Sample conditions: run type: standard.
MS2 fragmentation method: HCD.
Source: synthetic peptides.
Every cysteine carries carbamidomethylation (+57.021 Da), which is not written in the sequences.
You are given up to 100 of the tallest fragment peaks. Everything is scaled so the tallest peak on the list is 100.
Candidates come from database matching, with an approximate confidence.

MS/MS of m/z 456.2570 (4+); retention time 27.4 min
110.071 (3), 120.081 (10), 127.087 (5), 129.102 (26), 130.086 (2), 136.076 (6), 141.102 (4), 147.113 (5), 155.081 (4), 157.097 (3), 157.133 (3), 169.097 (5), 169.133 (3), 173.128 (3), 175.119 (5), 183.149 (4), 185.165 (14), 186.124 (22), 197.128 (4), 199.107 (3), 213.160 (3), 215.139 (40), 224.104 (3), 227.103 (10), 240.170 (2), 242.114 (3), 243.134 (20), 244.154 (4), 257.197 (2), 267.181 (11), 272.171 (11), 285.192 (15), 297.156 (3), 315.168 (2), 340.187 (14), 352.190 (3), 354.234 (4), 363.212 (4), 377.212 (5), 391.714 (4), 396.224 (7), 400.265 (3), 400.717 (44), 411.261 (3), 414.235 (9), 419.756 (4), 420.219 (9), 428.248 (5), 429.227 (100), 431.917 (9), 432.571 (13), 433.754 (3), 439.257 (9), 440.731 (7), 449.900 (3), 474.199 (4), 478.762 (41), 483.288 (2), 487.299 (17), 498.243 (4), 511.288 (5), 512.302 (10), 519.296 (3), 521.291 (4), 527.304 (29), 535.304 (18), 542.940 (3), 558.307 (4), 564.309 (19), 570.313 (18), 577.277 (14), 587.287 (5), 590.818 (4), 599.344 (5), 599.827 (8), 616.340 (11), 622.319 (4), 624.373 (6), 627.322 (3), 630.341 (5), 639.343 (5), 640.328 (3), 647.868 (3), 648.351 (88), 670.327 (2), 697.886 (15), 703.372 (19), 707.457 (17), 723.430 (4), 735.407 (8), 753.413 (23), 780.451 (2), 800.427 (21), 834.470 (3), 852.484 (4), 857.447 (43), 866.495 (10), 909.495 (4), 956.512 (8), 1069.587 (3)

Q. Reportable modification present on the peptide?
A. Modifications to report: none.

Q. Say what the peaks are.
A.
mz,ion
127.09,internal-GP-CO
129.10,internal-VG-CO
155.08,internal-GP
157.10,internal-VG
169.13,internal-VP-CO
175.12,y1
185.17,internal-LV-CO
186.12,internal-GK
197.13,internal-VP
199.11,internal-PE-CO
213.16,internal-LV
215.14,a2
224.10,internal-GPS-H2O
227.10,internal-PE
242.11,internal-GPS
243.13,b2
244.15,y4++
272.17,y2
285.19,internal-GKV
297.16,internal-EGK-H2O
315.17,internal-EGK
340.19,internal-PEL
352.19,y6++
377.21,b7++
391.71,y7-H2O++
400.27,y3
400.72,y7++
414.24,internal-EGKV
420.22,y8-H2O++
428.25,b4
429.23,y8++
432.57,y12+++
433.75,b8++
439.26,internal-VPEL
478.76,y9++
483.29,b9++
487.30,y4
527.30,y15+++
535.30,y10++
570.31,y16+++
590.82,y11-H2O++
599.83,y11++
616.34,y5
624.37,b6
639.34,y12-H2O++
648.35,y12++
697.89,y13++
703.37,y6
735.41,b7-H2O
753.41,b7
800.43,y7
857.45,y8
866.50,b8
956.51,y9
1069.59,y10

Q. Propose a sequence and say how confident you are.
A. {"LEGKVPELVGPSESKPR": "99%"}

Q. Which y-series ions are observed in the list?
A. y1, y2, y3, y4, y5, y6, y7, y8, y9, y10, y11, y12, y13, y15 and y16.

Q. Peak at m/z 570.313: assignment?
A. m/z 570.313, ion y16+++, the last 16 residues (EGKVPELVGPSESKPR), charge 3+.

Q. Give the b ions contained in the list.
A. b2, b4, b6, b7, b8 and b9.